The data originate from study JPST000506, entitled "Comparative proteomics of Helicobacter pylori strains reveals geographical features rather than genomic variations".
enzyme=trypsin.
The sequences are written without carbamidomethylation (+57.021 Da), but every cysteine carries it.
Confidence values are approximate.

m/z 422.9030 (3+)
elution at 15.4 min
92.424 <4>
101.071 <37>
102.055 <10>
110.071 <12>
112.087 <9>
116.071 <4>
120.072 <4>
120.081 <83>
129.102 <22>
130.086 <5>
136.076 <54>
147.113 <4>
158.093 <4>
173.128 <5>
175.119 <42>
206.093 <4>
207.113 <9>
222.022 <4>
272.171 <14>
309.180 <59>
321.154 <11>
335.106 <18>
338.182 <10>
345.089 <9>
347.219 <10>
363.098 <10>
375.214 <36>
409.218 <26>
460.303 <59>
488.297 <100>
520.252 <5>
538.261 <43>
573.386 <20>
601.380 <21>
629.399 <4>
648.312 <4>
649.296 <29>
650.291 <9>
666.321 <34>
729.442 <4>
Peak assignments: 175.119 y1, 338.182 y2, 409.218 y3, 538.261 y4, 666.321 y5, 375.214 b3, 488.297 b4, 601.380 b5, 729.442 b6, 158.093 y1-NH3, 321.154 y2-NH3, 520.252 y4-H2O, 648.312 y5-H2O, 649.296 y5-NH3, 347.219 a3, 460.303 a4, 573.386 a5, 101.071 Imm-Q, 102.055 Imm-E, 112.087 Imm-R-NH3, 120.081 Imm-F, 136.076 Imm-Y
Match: RFAIIQEAYR (0.99)
Mods: none
Molecular formula: C58H91N17O15
Precursor mass error: -0.7 ppm
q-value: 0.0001
Residues whose order the peaks leave open: R1-A3